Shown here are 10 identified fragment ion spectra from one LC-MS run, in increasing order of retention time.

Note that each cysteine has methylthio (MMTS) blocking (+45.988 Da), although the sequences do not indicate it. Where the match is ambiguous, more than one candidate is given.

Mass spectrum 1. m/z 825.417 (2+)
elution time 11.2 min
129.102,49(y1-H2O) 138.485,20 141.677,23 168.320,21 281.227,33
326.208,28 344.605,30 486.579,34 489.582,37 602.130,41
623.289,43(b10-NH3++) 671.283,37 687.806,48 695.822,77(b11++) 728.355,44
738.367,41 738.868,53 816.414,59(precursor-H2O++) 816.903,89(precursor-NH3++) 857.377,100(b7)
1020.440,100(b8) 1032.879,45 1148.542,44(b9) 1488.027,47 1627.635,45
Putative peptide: ANQREEEYKNQIK
Match probability: 90%
Modified residues: none
Bond coverage: 4 of 12
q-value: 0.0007
Stretches of unproven order: A1-E7, N10-Q11, I12-K13

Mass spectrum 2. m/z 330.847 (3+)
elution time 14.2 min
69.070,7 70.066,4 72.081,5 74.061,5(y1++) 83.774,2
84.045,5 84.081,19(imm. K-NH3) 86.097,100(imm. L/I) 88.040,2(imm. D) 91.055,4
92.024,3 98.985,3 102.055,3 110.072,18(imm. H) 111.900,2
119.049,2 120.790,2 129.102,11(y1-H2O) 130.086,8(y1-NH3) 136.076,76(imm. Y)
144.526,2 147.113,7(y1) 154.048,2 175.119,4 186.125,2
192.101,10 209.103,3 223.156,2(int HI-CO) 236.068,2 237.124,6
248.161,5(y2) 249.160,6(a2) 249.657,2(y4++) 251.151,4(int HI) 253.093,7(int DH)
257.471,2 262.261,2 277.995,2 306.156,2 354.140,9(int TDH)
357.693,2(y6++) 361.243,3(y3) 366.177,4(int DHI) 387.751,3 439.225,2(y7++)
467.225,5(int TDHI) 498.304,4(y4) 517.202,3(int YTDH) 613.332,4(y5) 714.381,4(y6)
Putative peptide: IYTDHITK
Match probability: 99%
Modified residues: none
Bond coverage: 7 of 7
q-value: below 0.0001
Stretches of unproven order: none

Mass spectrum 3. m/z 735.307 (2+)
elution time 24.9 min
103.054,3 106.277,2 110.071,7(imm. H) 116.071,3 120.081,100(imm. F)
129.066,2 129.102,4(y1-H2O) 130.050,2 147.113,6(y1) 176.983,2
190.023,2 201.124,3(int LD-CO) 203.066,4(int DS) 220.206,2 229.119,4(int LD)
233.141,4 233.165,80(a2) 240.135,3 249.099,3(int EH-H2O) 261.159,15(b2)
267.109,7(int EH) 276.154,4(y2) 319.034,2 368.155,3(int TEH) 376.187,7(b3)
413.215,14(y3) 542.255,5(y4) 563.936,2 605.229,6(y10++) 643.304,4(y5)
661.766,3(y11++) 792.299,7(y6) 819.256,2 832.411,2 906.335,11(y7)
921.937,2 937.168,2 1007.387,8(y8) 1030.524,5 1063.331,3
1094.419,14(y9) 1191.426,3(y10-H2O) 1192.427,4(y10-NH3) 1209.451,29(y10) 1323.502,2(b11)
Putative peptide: FLDSTNCTEHEK
Match probability: 99%
Modified residues: only the fixed ones
Bond coverage: 11 of 11
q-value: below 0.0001
Stretches of unproven order: none

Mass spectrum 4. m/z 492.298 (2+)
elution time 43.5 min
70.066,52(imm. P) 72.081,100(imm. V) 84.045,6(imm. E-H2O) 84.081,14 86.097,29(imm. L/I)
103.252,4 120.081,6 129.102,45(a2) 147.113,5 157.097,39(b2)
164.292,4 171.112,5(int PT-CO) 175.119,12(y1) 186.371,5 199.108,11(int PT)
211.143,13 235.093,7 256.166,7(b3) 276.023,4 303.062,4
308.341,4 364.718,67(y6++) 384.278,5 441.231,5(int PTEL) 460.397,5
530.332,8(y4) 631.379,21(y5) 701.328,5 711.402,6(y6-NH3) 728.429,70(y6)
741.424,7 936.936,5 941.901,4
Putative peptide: GVVPTELLR
Match probability: 99%
Modified residues: none
Bond coverage: 5 of 8
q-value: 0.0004
Stretches of unproven order: G1-V2, E6-L8

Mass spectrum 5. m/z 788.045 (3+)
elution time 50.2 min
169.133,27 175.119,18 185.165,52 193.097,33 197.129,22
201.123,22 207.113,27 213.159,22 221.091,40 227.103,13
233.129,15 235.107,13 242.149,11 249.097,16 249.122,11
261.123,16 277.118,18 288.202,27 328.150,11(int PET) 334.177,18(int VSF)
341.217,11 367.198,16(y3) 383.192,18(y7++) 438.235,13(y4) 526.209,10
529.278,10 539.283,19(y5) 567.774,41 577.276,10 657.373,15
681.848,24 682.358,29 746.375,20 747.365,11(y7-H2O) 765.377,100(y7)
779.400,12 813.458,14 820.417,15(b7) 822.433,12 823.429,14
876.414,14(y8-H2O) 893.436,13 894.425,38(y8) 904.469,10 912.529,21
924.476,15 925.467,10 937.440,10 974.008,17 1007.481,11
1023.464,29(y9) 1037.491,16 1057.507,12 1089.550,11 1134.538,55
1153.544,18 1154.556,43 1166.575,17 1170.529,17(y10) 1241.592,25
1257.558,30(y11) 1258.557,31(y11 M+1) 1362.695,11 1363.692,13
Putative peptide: LKQEYGTWVSFEEPETAGYK
Match probability: 90%
Modified residues: none
Bond coverage: 9 of 19
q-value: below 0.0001
Stretches of unproven order: L1-T7, W8-V9, P14-E15, G18-K20

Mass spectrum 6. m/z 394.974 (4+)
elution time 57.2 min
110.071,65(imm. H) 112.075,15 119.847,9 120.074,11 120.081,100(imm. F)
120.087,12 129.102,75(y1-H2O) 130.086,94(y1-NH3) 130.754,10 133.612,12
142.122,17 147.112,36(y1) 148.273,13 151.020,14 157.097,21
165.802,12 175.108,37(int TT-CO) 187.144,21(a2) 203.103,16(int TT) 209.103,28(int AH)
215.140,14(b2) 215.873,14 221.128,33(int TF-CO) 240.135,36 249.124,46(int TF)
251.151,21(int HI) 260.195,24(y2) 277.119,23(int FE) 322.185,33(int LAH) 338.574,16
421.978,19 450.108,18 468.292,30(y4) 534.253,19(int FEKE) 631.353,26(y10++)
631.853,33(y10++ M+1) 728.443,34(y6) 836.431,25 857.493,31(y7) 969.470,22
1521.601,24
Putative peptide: ITTFEKEFLAHIK
Match probability: 99%
Modified residues: none
Bond coverage: 7 of 12
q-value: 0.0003
Stretches of unproven order: I1-T2, F4-K6, F8-L9, A10-H11

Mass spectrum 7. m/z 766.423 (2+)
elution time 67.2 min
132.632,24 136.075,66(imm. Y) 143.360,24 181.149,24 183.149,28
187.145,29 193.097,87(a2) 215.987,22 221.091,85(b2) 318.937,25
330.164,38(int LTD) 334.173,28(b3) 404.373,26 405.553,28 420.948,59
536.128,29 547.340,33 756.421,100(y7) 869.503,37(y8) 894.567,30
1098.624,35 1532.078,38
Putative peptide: GYLTDILPIQVGDK
Match probability: 90%
Modified residues: none
Bond coverage: 4 of 13
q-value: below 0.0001
Stretches of unproven order: G1-Y2, T4-I6, P8-K14

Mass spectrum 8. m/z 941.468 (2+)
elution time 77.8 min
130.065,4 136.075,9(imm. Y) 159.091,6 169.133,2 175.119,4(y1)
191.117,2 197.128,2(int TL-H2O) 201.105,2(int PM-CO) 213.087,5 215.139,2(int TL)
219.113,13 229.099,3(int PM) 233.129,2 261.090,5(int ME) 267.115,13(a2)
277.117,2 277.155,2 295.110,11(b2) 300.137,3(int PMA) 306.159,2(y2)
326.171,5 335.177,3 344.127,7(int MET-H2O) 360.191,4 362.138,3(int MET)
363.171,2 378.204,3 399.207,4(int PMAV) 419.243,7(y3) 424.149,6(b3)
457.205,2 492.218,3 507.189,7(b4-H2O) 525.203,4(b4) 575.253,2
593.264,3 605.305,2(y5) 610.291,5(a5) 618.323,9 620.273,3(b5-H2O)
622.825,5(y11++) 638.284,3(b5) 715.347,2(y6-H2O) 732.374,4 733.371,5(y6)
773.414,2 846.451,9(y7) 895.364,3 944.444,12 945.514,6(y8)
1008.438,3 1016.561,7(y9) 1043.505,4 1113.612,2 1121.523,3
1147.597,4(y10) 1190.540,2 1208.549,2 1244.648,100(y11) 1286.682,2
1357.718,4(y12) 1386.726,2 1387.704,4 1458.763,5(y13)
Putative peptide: YMETLPMAVLQADIMR
Match probability: 99%
Modified residues: none
Bond coverage: 13 of 15
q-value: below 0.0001
Stretches of unproven order: Y1-M2, A12-D13

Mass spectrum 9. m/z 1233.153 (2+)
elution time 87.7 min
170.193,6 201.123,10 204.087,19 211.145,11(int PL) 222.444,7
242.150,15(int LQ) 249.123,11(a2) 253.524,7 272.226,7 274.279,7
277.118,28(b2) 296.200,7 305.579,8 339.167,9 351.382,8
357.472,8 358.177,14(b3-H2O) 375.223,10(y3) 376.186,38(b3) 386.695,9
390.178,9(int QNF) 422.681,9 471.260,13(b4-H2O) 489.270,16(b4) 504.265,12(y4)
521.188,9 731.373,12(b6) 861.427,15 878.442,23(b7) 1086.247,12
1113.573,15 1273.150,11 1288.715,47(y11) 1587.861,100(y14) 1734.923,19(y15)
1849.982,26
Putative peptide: EFVLQNFPTTPLLNYALEVEK
Match probability: 90%
Modified residues: none
Bond coverage: 8 of 20
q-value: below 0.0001
Stretches of unproven order: E1-F2, Q5-N6, P8-T10, P11-L17, V19-K21

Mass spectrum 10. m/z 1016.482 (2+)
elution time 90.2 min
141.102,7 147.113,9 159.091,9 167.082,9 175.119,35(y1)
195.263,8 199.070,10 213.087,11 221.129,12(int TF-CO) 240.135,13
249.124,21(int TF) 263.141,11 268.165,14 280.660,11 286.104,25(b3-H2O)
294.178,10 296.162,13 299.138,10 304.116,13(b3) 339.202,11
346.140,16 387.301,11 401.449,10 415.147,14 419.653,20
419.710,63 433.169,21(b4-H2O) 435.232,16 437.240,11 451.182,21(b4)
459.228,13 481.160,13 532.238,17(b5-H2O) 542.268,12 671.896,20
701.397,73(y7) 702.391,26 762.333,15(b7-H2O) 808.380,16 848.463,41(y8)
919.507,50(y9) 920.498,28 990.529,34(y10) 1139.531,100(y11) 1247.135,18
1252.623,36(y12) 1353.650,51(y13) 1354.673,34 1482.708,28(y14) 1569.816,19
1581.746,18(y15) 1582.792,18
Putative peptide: SDTFVETICAAFPSAALSR
Match probability: 99%
Modified residues: only the fixed ones
Bond coverage: 11 of 18
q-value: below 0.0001
Stretches of unproven order: S1-T3, P13-S18

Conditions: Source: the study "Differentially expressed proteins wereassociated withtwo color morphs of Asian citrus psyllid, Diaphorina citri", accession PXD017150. In terms of species, the sample is from Diaphorina citri. Whole psyllids cryoground, TCA/acetone precipitation, urea/TEAB resuspension, DTT reduction, MMTS alkylation, trypsin digestion, MCX SPE cleanup; LC-MS/MS on a Q Exactive. Proteolysis: trypsin. Source instrument: Q Exactive.